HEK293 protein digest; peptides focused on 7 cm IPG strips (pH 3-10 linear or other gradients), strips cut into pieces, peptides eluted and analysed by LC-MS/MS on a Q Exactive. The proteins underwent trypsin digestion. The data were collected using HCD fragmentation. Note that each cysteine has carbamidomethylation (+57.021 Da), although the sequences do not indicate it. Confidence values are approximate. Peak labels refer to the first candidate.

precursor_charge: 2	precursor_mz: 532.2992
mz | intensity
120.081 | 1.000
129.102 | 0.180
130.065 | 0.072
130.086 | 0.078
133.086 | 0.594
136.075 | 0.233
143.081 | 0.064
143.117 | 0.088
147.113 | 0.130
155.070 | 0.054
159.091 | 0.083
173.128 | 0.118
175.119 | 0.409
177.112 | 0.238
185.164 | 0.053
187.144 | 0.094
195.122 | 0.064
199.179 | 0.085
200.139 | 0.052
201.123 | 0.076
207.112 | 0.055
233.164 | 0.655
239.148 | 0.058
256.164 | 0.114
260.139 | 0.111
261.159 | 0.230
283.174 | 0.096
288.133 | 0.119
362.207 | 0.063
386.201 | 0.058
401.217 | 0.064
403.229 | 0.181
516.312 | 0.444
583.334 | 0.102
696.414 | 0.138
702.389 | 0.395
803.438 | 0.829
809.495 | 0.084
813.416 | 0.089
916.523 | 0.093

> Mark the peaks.
175.119 y1 | 403.229 y3 | 516.312 y4 | 702.389 y5 | 803.438 y6 | 916.523 y7 | 261.159 b2 | 362.207 b3 | 386.201 y3-NH3 | 233.164 a2 | 260.139 int(TW-CO) | 288.133 int(TW) | 401.217 int(LTW) | 120.081 imm(F) | 159.091 imm(W)

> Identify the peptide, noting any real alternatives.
{"FLTWILN[+0.9840]R": "99%"}